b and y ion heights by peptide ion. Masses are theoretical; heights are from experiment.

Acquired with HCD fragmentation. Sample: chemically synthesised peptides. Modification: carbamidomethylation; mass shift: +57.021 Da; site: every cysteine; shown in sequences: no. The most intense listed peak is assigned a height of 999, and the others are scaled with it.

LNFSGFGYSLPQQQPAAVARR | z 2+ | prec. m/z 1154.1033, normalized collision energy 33
1. 175.119=999 [y1]
2. 228.134=468 [b2]
3. 375.203=229 [b3]
4. 519.256=144 [b5]
5. 611.344=646 [y11 2+]
6. 666.325=149 [b6]
7. 667.886=241 [y12 2+]
8. 711.402=117 [y13 2+]
9. 740.453=390 [y7]
10. 792.934=144 [y14 2+]
11. 821.445=199 [y15 2+]
12. 923.490=299 [y17 2+]
13. 967.006=271 [y18 2+]
14. 973.441=161 [b9]
15. 1040.540=336 [y19 2+]
16. 1086.526=153 [b10]
17. 1097.561=160 [y20 2+]
18. 1221.681=543 [y11]
19. 1334.765=112 [y12]
20. 1421.797=132 [y13]

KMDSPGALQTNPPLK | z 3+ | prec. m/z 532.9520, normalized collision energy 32
1. 147.113=334 [y1]
2. 260.197=74 [y2]
3. 308.642=54 [b6 2+]
4. 344.160=41 [b7 2+]
5. 357.250=87 [y3]
6. 375.170=45 [b3]
7. 454.302=779 [y4]
8. 462.202=62 [b4]
9. 515.255=999 [b10 2+]
10. 568.345=124 [y5]
11. 616.276=315 [b6]
12. 669.393=504 [y6]
13. 687.313=951 [b7]
14. 797.452=397 [y7]
15. 800.397=238 [b8]
16. 910.536=40 [y8]
17. 928.456=70 [b9]

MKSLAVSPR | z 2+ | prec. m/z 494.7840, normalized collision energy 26
1. 175.119=5 [y1]
2. 260.143=245 [b2]
3. 272.172=21 [y2]
4. 347.175=76 [b3]
5. 359.202=87 [b7 2+]
6. 359.204=87 [y3]
7. 429.264=169 [y8 2+]
8. 458.272=131 [y4]
9. 460.259=40 [b4]
10. 529.309=227 [y5]
11. 531.296=33 [b5]
12. 630.364=45 [b6]
13. 642.393=174 [y6]
14. 717.396=7 [b7]
15. 729.425=999 [y7]
16. 857.520=49 [y8]

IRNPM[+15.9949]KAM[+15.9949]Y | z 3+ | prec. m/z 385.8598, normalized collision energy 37
1. 182.081=317 [y1]
2. 270.192=347 [b2]
3. 384.235=999 [b3]
4. 481.288=86 [b4]
5. 528.249=68 [y4]
6. 628.324=100 [b5]

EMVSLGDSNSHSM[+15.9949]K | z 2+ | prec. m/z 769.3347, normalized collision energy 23
1. 261.090=411 [b2]
2. 360.159=188 [b3]
3. 447.191=129 [b4]
4. 589.759=284 [y11 2+]
5. 639.293=526 [y12 2+]
6. 806.346=179 [y7]
7. 921.373=217 [y8]
8. 978.395=999 [y9]
9. 1178.511=542 [y11]

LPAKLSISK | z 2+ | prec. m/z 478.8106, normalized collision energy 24
1. 147.113=42 [y1]
2. 211.144=58 [b2]
3. 234.145=43 [y2]
4. 282.181=12 [b3]
5. 373.742=29 [y7 2+]
6. 410.276=20 [b4]
7. 422.269=999 [y8 2+]
8. 434.261=24 [y4]
9. 523.360=7 [b5]
10. 547.345=53 [y5]
11. 610.392=18 [b6]
12. 675.440=57 [y6]
13. 723.476=26 [b7]
14. 746.477=179 [y7]
15. 810.508=39 [b8]
16. 843.530=142 [y8]

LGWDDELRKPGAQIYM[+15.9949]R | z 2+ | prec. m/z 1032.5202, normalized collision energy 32
1. 175.119=692 [y1]
2. 357.192=76 [b3]
3. 472.219=107 [b4]
4. 587.246=85 [b5]
5. 674.880=510 [y11 2+]
6. 733.873=188 [b13 2+]
7. 739.401=864 [y12 2+]
8. 790.415=193 [b14 2+]
9. 796.914=999 [y13 2+]
10. 797.397=225 [y6]
11. 829.373=85 [b7]
12. 854.419=163 [y7]
13. 854.428=163 [y14 2+]
14. 871.947=178 [b15 2+]
15. 947.467=78 [y15 2+]
16. 951.472=530 [y8]
17. 985.474=525 [b8]
18. 1079.567=217 [y9]
19. 1113.569=489 [b9]
20. 1466.739=92 [b13]
21. 1579.823=101 [b14]

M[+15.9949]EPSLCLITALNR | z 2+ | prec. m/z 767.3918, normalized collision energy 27
1. 175.119=92 [y1]
2. 277.085=161 [b2]
3. 289.162=43 [y2]
4. 473.283=77 [y4]
5. 574.331=129 [y5]
6. 629.353=999 [y11 2+]
7. 687.415=96 [y6]
8. 800.499=99 [y7]
9. 960.530=216 [y8]
10. 1073.614=70 [y9]
11. 1257.698=328 [y11]